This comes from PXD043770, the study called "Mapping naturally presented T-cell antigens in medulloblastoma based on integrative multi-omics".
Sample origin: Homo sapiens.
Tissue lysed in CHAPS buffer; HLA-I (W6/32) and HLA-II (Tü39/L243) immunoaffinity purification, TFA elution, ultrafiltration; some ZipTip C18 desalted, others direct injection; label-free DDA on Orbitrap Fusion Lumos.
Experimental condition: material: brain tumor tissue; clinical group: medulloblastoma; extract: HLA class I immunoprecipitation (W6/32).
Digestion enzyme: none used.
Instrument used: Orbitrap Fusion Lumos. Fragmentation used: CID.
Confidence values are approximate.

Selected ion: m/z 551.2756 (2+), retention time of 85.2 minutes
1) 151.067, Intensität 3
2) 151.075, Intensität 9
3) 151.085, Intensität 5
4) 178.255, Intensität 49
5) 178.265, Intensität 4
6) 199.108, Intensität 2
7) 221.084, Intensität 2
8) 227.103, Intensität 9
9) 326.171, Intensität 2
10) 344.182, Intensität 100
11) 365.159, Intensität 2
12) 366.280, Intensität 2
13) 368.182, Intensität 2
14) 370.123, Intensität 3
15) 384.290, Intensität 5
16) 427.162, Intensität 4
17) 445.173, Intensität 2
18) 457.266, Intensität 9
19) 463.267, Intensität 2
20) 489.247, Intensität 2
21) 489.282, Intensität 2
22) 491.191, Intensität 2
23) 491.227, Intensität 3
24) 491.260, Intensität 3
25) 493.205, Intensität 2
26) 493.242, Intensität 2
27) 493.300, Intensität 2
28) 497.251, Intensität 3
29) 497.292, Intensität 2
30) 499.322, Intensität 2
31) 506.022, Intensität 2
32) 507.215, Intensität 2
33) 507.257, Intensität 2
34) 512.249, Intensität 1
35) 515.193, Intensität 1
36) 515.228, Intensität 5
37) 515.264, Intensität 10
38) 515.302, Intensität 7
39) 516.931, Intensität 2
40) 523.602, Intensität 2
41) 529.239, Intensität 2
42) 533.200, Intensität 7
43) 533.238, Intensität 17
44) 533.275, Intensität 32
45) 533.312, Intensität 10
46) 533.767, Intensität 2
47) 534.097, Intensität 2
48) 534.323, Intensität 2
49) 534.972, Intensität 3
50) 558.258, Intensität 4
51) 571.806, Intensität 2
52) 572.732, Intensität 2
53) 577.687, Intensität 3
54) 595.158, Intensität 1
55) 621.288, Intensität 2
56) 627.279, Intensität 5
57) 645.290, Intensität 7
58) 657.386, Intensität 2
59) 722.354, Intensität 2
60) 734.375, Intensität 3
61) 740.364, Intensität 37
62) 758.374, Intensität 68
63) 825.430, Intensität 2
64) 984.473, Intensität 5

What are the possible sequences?
EEWLSIPEV
Reliability: very strong

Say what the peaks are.
199.108 (internal-PE-CO), 227.103 (internal-PE), 326.171 (y3-H2O), 344.182 (y3), 427.162 (b3-H2O), 445.173 (b3), 457.266 (y4), 558.258 (b4), 627.279 (b5-H2O), 645.290 (b5), 657.386 (y6), 740.364 (b6-H2O), 758.374 (b6), 984.473 (b8)

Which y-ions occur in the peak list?
y3, y4 and y6.

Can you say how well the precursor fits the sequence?
By calculation the m/z is 551.2768, which means an error of -2.1 ppm.